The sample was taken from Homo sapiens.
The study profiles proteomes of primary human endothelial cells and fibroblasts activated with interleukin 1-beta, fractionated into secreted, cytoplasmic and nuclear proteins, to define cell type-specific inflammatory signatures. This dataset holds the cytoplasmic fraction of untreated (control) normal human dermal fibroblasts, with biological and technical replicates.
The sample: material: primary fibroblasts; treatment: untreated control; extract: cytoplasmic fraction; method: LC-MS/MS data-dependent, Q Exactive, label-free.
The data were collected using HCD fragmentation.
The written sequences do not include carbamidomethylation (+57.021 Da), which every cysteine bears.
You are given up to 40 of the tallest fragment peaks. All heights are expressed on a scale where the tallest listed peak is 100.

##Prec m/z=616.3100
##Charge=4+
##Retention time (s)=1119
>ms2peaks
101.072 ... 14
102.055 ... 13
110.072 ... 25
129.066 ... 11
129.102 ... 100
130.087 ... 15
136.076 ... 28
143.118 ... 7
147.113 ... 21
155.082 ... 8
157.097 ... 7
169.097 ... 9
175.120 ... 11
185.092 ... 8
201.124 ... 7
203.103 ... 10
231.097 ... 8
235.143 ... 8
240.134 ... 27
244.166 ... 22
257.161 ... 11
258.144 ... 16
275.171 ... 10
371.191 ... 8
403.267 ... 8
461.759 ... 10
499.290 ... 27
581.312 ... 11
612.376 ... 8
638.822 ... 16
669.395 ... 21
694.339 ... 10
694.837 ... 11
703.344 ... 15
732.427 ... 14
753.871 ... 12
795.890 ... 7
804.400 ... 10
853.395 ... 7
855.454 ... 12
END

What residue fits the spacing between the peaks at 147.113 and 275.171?
Here the gap is 128.058, a match for glutamine (Q) with its residue mass of 128.059.

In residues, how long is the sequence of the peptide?
23 residues.

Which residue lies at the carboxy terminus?
Lysine, K.

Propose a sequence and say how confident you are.
1) KLEGALGADTTEDGDEKSLEKQK [0.99]

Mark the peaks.
129.102 -> y1-H2O, 499.290 -> b5, 147.113 -> y1, 669.395 -> b7, 638.822 -> y11^2, 258.144 -> y2-NH3, 130.087 -> y1-NH3, 703.344 -> y12^2, 732.427 -> y6, 101.072 -> imm(Q), 102.055 -> imm(E), 855.454 -> b9, 753.871 -> y13^2, 129.066 -> internal-GA, 581.312 -> y10^2, 257.161 -> y2-H2O, 694.837 -> y12-NH3^2, 203.103 -> internal-TT, 694.339 -> y12-H2O^2, 804.400 -> y14^2, 275.171 -> y2, 231.097 -> internal-TE, 371.191 -> internal-LEGA, 185.092 -> internal-TT-H2O, 403.267 -> y3, 612.376 -> b6, 201.124 -> internal-SL, 853.395 -> y15-NH3^2, 795.890 -> y14-NH3^2

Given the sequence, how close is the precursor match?
The calculated value is m/z 616.3119, and the resulting error is -3.0 ppm.